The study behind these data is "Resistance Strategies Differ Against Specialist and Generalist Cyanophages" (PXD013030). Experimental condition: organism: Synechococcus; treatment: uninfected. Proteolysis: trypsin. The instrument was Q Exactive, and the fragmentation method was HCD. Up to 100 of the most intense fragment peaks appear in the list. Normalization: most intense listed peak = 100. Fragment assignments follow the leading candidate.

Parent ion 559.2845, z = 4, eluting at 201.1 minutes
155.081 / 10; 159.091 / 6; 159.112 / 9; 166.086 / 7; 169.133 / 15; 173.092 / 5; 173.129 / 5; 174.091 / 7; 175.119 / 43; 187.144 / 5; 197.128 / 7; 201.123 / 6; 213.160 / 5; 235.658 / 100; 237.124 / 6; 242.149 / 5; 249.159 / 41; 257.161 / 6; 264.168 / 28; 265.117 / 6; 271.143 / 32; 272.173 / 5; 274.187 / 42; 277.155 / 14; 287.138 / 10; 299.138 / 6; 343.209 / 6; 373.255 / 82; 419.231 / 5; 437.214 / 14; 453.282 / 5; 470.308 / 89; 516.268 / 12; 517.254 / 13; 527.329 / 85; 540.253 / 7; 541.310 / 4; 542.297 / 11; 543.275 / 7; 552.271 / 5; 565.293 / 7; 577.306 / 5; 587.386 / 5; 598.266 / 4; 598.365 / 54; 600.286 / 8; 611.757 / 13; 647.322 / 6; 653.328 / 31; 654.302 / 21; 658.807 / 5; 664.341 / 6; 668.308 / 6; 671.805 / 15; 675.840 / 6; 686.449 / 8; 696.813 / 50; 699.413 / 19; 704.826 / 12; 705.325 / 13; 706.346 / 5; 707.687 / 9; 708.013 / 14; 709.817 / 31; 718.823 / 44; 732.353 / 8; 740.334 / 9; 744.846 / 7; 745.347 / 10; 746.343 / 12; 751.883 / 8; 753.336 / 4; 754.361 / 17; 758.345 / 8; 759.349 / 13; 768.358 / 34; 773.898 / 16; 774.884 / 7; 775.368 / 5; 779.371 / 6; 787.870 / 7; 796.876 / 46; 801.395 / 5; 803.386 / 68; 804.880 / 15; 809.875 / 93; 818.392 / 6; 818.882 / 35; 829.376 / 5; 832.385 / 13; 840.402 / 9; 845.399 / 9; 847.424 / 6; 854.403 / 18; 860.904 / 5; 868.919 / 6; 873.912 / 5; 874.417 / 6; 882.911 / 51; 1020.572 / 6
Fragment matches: y1 +R = 175.12; y2 +V = 274.19; y3 +V = 373.26; y4 +P = 470.31; y4++ = 235.66; y5 +G = 527.33; y5++ = 264.17; y6 +A = 598.37; y7 +T = 699.41; y12++ = 647.32; y13++ +G = 675.84; y15++ +PV = 773.90; y16++ +F = 847.42; b2 +LY = 277.16; y2-NH3 = 257.16; y4-NH3 = 453.28; a2 = 249.16
Suggested sequence: LYYTFPVGENLTVTAGPVVR plus a calcium ion in place of two protons (+37.947 Da), site not determined - 0.90